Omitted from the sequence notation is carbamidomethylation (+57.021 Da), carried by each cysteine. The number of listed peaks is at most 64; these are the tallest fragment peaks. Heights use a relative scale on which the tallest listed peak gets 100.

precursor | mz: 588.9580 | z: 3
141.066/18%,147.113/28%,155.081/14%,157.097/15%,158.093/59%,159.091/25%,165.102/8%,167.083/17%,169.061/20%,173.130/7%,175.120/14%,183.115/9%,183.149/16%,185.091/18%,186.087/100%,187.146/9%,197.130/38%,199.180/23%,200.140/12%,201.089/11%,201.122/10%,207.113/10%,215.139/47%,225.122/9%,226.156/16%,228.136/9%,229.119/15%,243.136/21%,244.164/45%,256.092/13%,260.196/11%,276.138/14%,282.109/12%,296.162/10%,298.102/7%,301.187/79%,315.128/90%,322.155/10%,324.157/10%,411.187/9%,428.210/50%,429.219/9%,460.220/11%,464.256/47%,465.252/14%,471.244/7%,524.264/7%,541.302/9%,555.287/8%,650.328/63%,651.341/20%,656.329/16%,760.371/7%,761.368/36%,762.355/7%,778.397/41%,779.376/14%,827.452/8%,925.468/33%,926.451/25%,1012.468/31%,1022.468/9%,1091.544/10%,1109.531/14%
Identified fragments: y1 +K at 147.113 | y2 +P at 244.164 | y3 +G at 301.187 | y4 +Y at 464.256 | y5 +W at 650.328 | y6 +Q at 778.397 | y7 +F at 925.468 | y9 +PS at 1109.531 | b2 +NA at 186.087 | b3 +E at 315.128 | b4 +L at 428.210 | b5 +I at 541.302 | b6 +D at 656.329 | y2-H2O at 226.156 | y6-NH3 at 761.368 | y9-H2O at 1091.544 | b2-NH3 at 169.061 | b3-NH3 at 298.102 | b4-NH3 at 411.187 | b5-NH3 at 524.264 | a2 at 158.093 | internal GP at 155.081 | internal PS-CO at 157.097 | internal PS-H2O at 167.083 | internal PS at 185.091 | internal AE at 201.089 | internal ID-CO at 201.122 | internal EL-CO at 215.139 | internal EL-H2O at 225.122 | internal ID at 229.119 | internal EL at 243.136 | internal PSFQ at 460.220 | internal ELID at 471.244 | W immonium at 159.091
Sequence: NAELIDPSFQWYGPK [99%]
Modifications: none | Monoisotopic mass: 1763.8519 Da | Precursor error: +0.2 ppm | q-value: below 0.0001 | From protein: Zona pellucida-binding protein 1 (ZPBP, Q9BS86) | Observed mass: 1763.852 Da

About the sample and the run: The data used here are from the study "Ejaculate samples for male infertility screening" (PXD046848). The origin of the sample is Homo sapiens. Sample details: material: spermatozoa; clinical group: healthy normozoospermic fertile. Protein cleavage by trypsin. Data were collected on Q Exactive HF.